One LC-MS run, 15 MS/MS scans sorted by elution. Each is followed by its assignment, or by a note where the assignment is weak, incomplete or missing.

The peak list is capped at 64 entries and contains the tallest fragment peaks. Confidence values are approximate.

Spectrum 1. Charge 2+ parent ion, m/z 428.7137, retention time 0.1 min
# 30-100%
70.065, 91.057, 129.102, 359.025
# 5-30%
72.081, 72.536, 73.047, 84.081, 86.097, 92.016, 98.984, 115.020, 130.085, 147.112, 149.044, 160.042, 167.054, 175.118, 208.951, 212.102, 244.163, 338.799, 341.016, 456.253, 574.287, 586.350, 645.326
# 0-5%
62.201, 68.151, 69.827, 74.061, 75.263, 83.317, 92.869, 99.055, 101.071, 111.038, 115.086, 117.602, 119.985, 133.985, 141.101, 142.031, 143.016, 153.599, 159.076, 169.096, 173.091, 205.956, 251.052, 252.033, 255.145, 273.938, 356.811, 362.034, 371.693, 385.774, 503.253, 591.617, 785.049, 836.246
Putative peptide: GGPAAEQAR
Confidence: 0.85
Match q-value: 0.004
Protein: MEKHLA domain-containing protein (NITMOv2_4814, A0A0K2GKM4)
Taxon: Nitrospira moscoviensis
Peaks accounted for: {"imm P": 70.065, "imm Q": 101.071, "y1": 175.118, "b3": 212.102, "y7^2": 371.693, "y4": 503.253, "y5": 574.287, "y6": 645.326}

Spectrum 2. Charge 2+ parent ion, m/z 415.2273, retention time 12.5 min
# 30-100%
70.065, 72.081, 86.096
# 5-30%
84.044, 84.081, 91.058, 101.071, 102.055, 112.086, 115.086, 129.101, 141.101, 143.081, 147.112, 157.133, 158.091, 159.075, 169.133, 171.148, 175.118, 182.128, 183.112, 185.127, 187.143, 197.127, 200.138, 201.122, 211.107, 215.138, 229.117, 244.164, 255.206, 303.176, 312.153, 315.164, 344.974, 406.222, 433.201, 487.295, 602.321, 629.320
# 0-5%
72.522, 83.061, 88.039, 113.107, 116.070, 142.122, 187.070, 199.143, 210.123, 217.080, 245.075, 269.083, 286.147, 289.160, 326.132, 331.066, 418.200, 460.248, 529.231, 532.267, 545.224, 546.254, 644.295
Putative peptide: QVDALQR
Confidence: 0.55
Peaks accounted for: {"imm V": 72.081, "imm Q-NH3": 84.044, "imm L/I": 86.096, "imm D": 88.039, "a1": 101.071, "imm R-NH3": 112.086, "int AL-CO": 157.133, "y1-NH3": 158.091, "int DA-CO": 159.075, "y1": 175.118, "int AL": 185.127, "int DA": 187.070, "a2": 200.138, "b2-H2O": 210.123, "b2-NH3": 211.107, "y2-NH3": 286.147, "y2": 303.176, "a3": 315.164, "b3-NH3": 326.132, "parent-H2O^2": 406.222, "y4": 487.295, "y5": 602.321}

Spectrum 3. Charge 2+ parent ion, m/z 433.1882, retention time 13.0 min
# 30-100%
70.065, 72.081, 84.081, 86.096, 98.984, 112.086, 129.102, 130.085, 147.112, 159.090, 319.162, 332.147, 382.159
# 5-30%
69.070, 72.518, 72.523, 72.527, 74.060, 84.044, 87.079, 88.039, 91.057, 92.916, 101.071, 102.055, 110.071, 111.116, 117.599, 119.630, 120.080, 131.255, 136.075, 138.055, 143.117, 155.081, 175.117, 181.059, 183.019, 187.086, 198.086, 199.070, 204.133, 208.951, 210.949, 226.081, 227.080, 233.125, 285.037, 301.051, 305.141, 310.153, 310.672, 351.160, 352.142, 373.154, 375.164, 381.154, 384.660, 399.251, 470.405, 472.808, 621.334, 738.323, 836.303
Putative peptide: unidentified

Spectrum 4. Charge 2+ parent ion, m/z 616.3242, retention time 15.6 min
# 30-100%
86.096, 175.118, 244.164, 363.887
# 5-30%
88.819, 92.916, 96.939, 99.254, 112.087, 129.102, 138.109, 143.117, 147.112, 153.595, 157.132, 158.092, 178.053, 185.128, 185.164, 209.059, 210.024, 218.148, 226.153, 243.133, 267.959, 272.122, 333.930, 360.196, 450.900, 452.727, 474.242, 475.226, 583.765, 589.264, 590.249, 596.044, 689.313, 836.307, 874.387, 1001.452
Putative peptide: unidentified

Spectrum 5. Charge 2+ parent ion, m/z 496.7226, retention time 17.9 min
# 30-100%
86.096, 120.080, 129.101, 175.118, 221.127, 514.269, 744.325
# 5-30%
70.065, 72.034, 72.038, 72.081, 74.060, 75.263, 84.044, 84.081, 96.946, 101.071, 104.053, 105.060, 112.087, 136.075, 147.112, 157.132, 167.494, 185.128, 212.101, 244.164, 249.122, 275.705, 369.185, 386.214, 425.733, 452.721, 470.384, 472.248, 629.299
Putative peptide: no peptide assigned

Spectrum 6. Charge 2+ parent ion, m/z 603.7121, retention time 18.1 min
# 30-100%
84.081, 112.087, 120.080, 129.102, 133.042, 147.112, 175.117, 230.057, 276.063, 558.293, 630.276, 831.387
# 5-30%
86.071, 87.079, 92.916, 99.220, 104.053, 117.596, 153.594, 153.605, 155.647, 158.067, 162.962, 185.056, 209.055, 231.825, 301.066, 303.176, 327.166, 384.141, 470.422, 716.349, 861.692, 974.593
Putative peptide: not identified

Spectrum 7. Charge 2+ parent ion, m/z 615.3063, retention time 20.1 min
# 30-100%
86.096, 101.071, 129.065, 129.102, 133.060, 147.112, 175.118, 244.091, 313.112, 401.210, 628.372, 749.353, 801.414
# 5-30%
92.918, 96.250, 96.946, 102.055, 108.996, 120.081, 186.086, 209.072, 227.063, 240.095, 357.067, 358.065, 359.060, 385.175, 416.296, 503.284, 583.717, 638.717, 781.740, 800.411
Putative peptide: DQSVGDPDRLK
Confidence: 0.85
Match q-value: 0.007
Protein: Putative Amidohydrolase (NITMOv2_1071, A0A0K2GA91)
Taxon: Nitrospira moscoviensis
Peaks accounted for: {"imm L/I": 86.096, "imm Q": 101.071, "y1-H2O": 129.102, "y1": 147.112, "b2-NH3": 227.063, "b2": 244.091, "b3-H2O": 313.112, "y3": 416.296, "y5": 628.372, "y7": 800.411}

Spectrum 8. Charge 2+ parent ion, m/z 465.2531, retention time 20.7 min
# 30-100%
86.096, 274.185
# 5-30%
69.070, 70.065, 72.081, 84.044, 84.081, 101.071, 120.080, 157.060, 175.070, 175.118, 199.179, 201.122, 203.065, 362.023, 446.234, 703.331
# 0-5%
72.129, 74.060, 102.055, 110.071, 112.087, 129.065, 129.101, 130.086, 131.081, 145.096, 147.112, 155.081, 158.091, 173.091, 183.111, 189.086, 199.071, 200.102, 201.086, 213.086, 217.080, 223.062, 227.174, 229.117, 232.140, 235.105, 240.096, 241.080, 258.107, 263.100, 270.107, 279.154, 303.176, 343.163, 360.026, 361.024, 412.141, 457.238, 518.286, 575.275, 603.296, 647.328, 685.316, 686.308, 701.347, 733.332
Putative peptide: LIQEGDVR
Confidence: 0.80
Peaks accounted for: {"imm V": 72.081, "imm E-H2O": 84.044, "imm L/I": 86.096, "imm Q": 101.071, "imm E": 102.055, "imm R-NH3": 112.087, "y1-NH3": 158.091, "y1": 175.118, "a2": 199.179, "b2": 227.174, "int QE-H2O": 240.096, "int QE": 258.107, "y2": 274.185, "y6-H2O^2": 343.163, "y4": 446.234, "y5": 575.275, "y6-H2O": 685.316, "y6-NH3": 686.308, "y6": 703.331}

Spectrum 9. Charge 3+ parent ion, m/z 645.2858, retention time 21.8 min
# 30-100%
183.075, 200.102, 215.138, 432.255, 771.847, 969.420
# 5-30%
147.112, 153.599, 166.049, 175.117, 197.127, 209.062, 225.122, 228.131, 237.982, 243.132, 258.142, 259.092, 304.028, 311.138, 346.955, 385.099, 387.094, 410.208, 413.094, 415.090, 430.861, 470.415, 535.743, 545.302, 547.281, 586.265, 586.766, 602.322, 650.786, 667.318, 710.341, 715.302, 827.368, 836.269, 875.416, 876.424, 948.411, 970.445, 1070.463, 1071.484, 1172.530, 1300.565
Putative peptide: unidentified

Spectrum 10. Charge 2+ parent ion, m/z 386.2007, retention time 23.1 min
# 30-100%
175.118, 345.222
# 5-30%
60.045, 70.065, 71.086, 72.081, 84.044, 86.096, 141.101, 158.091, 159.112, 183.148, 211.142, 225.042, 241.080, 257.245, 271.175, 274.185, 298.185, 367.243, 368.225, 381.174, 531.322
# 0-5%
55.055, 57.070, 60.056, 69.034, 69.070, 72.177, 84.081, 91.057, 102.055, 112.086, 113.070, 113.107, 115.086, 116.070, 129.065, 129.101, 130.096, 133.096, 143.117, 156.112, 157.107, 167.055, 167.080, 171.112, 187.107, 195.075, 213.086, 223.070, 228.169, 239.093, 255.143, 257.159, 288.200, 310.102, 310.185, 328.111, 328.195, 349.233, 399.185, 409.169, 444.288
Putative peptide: unidentified

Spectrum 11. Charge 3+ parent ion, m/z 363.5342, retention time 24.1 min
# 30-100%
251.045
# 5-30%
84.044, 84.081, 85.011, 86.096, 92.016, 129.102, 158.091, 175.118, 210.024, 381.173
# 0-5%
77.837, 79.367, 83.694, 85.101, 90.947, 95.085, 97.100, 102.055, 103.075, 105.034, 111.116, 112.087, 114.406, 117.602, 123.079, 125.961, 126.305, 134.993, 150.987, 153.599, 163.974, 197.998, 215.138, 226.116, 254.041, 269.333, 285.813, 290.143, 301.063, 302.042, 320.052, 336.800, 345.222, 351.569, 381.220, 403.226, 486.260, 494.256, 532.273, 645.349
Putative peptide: TDKVLEIDR
Confidence: 0.90
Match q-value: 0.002
Protein: Putative Proteasome, beta subunit (NITMOv2_0803, A0A0K2G8F0)
Taxon: Nitrospira moscoviensis
Peaks accounted for: {"imm E-H2O": 84.044, "imm K-NH3": 84.081, "imm L/I": 86.096, "imm E": 102.055, "imm R-NH3": 112.087, "y1-NH3": 158.091, "y1": 175.118, "y2": 290.143, "y3": 403.226, "y4": 532.273, "y5": 645.349}

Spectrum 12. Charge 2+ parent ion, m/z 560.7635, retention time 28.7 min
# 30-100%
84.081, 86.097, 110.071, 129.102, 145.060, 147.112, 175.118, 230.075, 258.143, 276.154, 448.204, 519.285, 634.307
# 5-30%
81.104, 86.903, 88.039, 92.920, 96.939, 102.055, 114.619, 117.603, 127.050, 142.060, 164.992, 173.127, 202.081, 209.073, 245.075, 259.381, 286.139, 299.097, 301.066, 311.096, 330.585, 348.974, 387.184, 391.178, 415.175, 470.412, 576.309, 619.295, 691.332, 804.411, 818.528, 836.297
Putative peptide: not identified

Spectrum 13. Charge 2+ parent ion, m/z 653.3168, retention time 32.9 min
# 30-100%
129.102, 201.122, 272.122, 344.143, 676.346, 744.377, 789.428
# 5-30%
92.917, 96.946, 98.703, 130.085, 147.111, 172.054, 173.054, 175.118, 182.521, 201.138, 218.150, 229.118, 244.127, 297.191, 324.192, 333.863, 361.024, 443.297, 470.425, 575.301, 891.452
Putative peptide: DLDAFGDEPAKK
Confidence: 0.95
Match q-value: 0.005
Protein: Gamma-glutamyl phosphate reductase (proA, A0A0K2GFW8)
Taxon: Nitrospira moscoviensis
Peaks accounted for: {"y1-H2O": 129.102, "y1-NH3": 130.085, "y1": 147.111, "a2": 201.122, "b2": 229.118, "int PAK": 297.191, "b3": 344.143, "y4": 443.297, "y7": 744.377, "y8": 891.452}

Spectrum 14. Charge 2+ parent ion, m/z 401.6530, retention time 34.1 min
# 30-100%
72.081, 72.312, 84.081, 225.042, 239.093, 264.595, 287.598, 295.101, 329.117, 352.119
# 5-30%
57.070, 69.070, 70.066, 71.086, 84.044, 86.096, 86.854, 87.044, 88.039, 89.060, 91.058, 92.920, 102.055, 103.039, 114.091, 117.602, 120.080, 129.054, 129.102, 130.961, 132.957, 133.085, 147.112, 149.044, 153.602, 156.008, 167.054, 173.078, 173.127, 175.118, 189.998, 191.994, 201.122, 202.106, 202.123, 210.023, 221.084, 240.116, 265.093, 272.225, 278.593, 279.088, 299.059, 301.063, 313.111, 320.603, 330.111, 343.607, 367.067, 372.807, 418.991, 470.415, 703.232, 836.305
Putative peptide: not identified

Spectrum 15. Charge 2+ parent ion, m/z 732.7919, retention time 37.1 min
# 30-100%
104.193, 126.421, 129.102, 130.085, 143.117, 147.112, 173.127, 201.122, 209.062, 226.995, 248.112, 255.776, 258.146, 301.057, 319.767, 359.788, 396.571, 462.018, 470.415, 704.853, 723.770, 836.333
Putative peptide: no confident match

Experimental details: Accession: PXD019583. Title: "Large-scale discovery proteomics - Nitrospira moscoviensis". The sample under study is from Nitrospira moscoviensis. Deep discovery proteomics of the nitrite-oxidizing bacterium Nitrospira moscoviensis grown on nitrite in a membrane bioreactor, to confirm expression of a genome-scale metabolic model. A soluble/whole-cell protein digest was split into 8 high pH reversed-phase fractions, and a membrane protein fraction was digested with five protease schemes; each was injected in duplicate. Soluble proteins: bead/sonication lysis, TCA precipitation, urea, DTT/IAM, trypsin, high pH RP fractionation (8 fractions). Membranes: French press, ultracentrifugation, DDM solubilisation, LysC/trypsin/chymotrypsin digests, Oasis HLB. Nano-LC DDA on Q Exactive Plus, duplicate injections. Sample conditions: run type: fraction series; strain: M-1; genome: NZ_CP011801.1; material: cells; medium: NOB mineral salts medium with nitrite; setting: membrane bioreactor, steady state; extract: soluble protein fraction, high pH reversed-phase fractionated; fraction: high pH fraction 1. Digestion of the proteins employed trypsin.